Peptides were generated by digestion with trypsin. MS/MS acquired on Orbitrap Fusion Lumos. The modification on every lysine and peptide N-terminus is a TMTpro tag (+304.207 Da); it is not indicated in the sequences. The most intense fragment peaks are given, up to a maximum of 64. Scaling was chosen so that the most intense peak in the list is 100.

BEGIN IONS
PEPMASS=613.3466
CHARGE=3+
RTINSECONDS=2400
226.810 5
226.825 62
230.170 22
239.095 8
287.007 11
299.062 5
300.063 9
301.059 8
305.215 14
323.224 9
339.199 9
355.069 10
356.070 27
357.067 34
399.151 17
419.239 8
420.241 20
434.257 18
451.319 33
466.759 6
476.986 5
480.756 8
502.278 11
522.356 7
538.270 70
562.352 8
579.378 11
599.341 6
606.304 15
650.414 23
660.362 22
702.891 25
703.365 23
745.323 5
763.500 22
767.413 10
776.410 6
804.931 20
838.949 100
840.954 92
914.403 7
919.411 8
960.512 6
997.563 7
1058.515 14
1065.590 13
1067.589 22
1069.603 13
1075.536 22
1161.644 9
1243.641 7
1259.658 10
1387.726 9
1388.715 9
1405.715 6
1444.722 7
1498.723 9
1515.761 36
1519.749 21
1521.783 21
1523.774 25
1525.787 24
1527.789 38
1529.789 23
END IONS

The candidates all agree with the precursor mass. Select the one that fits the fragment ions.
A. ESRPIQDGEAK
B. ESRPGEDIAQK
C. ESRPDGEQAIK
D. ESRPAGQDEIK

ESRPGEDIAQK, labeled B.

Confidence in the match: high, 99%
Peak identities: {"305.215": "cleaved tag", "339.199": "b3^2", "399.151": "int PGED", "434.257": "b1", "451.319": "y1", "480.756": "b6^2", "538.270": "b7^2", "562.352": "y2-NH3", "579.378": "y2", "650.414": "y3", "660.362": "b3-NH3", "702.891": "y10^2", "763.500": "y4", "960.512": "b6", "1058.515": "b7-NH3", "1075.536": "b7", "1161.644": "y8", "1259.658": "b9", "1387.726": "b10"}